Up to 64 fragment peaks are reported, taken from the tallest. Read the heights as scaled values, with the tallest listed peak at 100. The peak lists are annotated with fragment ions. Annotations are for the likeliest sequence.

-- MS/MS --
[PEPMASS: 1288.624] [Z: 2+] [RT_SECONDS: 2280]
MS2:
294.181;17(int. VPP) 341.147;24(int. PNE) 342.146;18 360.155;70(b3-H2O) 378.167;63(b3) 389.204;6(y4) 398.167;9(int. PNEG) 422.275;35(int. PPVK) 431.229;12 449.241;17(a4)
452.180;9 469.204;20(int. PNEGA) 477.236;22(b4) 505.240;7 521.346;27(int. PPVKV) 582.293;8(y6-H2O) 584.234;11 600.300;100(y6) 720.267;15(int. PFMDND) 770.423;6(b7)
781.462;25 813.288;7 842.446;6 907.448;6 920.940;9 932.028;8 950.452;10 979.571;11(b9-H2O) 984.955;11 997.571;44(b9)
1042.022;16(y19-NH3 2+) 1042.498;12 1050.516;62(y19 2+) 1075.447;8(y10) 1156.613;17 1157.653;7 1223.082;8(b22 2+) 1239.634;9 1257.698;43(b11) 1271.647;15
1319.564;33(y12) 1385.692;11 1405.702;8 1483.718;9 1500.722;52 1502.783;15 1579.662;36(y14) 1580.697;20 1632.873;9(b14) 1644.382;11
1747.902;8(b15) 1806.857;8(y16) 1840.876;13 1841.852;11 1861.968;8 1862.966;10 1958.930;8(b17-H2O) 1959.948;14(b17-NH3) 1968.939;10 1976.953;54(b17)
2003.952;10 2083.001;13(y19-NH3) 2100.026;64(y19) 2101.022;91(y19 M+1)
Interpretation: ETFVPPVKVPYPFMDNDPNEGAI
Estimated confidence: confident, 99%
Elemental formula: C119H174N26O36S
Explained intensity: 71%
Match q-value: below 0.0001
Protein: L-glutamate gamma-semialdehyde dehydrogenase (pruA, Q1CZZ5)
Location: 529-551
Precursor neutral mass: 2575.233 Da

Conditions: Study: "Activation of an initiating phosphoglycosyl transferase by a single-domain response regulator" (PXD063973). The analysed material came from Myxococcus xanthus DK 1622. Sample conditions: strain: DK1622 background; material: cells. Digestion: trypsin. The instrument was Orbitrap Exploris 480, and the fragmentation method was HCD.